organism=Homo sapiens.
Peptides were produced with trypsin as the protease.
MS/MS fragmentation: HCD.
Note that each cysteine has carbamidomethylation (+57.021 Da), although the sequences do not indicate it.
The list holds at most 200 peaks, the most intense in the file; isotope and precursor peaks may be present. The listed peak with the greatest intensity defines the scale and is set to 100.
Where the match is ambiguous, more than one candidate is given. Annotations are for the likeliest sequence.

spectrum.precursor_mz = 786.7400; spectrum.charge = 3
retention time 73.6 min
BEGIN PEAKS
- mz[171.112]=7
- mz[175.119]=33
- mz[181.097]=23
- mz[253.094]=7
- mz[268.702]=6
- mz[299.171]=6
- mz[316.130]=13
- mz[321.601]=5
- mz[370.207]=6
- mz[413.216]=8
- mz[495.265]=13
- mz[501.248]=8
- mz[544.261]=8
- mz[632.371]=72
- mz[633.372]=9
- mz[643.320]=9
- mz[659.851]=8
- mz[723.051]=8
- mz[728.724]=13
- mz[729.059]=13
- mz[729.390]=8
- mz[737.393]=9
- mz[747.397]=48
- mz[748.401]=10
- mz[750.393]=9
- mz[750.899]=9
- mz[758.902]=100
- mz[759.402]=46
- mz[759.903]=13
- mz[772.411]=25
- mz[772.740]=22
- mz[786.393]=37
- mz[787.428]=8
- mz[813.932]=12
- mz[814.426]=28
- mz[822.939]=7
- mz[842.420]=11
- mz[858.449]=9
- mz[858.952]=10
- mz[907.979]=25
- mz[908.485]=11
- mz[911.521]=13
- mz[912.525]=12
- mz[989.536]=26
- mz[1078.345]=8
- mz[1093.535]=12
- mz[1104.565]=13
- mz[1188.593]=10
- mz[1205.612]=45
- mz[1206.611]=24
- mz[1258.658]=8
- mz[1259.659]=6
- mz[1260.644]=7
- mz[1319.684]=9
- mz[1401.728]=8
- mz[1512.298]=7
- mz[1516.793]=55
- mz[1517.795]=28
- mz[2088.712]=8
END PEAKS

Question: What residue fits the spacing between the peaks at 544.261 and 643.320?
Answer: Delta = 99.059; match: valine (V) (residue mass 99.068).

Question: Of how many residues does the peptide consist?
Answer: Peptide length = 22 residues.

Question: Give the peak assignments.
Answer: 758.902: y14++, 632.371: y6, 1516.793: y14, 747.397: y7, 759.402: y14++ isotope, 1205.612: y11, 175.119: y1, 1517.795: y14 isotope, 814.426: y15-NH3++, 989.536: y9, 907.979: y17++, 1206.611: y11 isotope, 728.724: y21+++, 759.903: y14++ 2nd isotope, 1104.565: y10, 729.059: y21+++ isotope, 813.932: y15-H2O++, 908.485: y17++ isotope, 842.420: b8, 858.952: y16++ isotope, 1188.593: y11-NH3, 748.401: y7 isotope, 643.320: b6, 633.372: y6 isotope, 750.899: y14-NH3++ isotope, 858.449: y16++, 750.393: y14-NH3++, 729.390: y21+++ 2nd isotope, 659.851: y12++, 544.261: b5, 1401.728: y13-H2O, 822.939: y15++, 171.112: int(VA), 299.171: int(VAQ), 370.207: int(PSGK)

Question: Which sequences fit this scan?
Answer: [Carbamyl]-MPSGKVAQPTITDNKDGTVTVR
Posterior probability: 99%
Competing matches: none close